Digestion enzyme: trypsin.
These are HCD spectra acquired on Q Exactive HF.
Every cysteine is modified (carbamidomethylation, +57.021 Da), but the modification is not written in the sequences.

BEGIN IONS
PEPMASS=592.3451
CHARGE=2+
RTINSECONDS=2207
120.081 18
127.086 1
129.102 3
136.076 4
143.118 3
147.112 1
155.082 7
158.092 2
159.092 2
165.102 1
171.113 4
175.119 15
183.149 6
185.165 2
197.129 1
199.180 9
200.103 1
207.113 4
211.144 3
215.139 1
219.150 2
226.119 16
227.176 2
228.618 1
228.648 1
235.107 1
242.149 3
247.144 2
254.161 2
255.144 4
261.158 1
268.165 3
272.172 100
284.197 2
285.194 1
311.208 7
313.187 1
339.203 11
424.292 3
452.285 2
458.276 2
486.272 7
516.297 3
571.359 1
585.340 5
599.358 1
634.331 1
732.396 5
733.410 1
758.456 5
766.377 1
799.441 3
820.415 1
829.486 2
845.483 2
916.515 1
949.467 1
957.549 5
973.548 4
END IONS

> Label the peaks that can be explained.
272.172 → y2
120.081 → imm. F
226.119 → internal-PGA
175.119 → y1
339.203 → b4
311.208 → a4
155.082 → internal-PG
486.272 → y4
183.149 → a2
732.396 → y6
585.340 → y5
255.144 → y2-NH3
973.548 → y9
242.149 → internal-GAL
211.144 → b2
268.165 → b3
424.292 → a5
219.150 → internal-FV-CO
452.285 → b5
247.144 → internal-FV
254.161 → y2-H2O
845.483 → y7
158.092 → y1-NH3
571.359 → a6
261.158 → internal-LF
127.086 → internal-PG-CO
599.358 → b6
916.515 → y8

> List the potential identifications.
LPGALFVVDPR [secure]

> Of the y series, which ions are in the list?
y1, y2, y4, y5, y6, y7, y8 and y9.

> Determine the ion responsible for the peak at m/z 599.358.
m/z 599.358 is assigned as b6, that is, the first 6 residues (LPGALF), charge 1+.

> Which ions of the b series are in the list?
b2, b3, b4, b5 and b6.

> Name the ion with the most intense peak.
Peak at m/z 272.172, assigned y2: the last 2 residues (PR), charge 1+.